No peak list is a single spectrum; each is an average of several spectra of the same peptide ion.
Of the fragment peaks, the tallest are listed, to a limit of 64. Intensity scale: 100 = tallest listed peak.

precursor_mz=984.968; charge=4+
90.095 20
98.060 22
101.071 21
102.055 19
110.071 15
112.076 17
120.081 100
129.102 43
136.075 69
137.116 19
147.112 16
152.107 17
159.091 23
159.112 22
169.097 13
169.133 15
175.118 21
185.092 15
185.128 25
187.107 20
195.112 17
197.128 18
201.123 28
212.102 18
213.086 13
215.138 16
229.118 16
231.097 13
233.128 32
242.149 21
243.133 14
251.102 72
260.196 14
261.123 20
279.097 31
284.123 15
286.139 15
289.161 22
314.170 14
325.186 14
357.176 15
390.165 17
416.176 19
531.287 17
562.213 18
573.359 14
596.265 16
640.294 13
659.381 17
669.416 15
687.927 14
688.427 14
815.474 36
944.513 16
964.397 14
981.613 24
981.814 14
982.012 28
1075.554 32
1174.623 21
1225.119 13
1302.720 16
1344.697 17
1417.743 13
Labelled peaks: 175.118 is y1, 289.161 is y2, 531.287 is y4, 659.381 is y5, 815.474 is y7, 944.513 is y8, 1075.554 is y9, 1174.623 is y10, 1302.720 is y11, 1417.743 is y12, 1225.119 is y22^2, 279.097 is b2, 251.102 is a2, 242.149 is int. LAG, 286.139 is int. EGV, 357.176 is int. LEN, 390.165 is int. PYE, 562.213 is int. PYEGD, 102.055 is imm. E, 120.081 is imm. F, 136.075 is imm. Y, 159.091 is imm. W
Sequences that fit:
1) N(+0.98)YTPYEGDESFLAGATEATTTLWDKVMEGVKLENR, probability 90%
Protein: Formate acetyltransferase 1 (pflB, P09373) | Protein positions: 33-67 | Order not fixed by the main ion series: N1-Y2, T3-A13, G14-W23, G29-V30, L32-E33

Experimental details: The sample under study is from Escherichia coli. The experiment used HCD for fragmentation.